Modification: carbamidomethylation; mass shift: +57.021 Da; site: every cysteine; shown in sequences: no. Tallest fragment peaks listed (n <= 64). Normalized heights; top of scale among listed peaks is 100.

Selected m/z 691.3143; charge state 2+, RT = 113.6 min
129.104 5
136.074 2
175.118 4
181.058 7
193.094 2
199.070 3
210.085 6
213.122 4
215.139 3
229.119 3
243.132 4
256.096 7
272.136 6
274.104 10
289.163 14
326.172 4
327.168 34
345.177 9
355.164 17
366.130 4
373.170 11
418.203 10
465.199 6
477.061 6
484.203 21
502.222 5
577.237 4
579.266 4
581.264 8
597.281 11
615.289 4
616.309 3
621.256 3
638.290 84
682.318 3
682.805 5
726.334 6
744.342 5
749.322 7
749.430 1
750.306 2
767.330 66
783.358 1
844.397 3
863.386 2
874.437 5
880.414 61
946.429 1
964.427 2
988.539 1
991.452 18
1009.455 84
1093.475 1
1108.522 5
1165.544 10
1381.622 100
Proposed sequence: ESGVELEGYENR (prob. 99%)
Modified residues: none
Formula: C57H88N16O24
Calculated monoisotopic mass: 1380.6157 Da
Explained intensity: 86%
Cleavages seen: 10 of 11
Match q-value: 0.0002
Measured neutral mass: 1380.614 Da
Order taken from the database: E1-S2
Labelled peaks: 175.118 (y1); 289.163 (y2); 418.203 (y3); 581.264 (y4); 638.290 (y5); 767.330 (y6); 880.414 (y7); 1009.455 (y8); 1108.522 (y9); 1165.544 (y10); 274.104 (b3); 373.170 (b4); 502.222 (b5); 615.289 (b6); 744.342 (b7); 964.427 (b9); 1093.475 (b10); 272.136 (y2-NH3); 621.256 (y5-NH3); 749.322 (y6-H2O); 750.306 (y6-NH3); 863.386 (y7-NH3); 991.452 (y8-H2O); 199.070 (b2-H2O); 256.096 (b3-H2O); 355.164 (b4-H2O); 484.203 (b5-H2O); 597.281 (b6-H2O); 726.334 (b7-H2O); 783.358 (b8-H2O); 946.429 (b9-H2O); 345.177 (a4); 682.318 (p-H2O^2+); 682.805 (p-NH3^2+); 1381.622 (p); 215.139 (internal-EL-CO); 229.119 (internal-VE); 243.132 (internal-EL); 136.074 (imm Y)

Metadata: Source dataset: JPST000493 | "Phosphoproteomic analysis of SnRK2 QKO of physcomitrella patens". Sample details: organism: Physcomitrella patens. Protease: trypsin. The peptides were measured on TripleTOF 5600.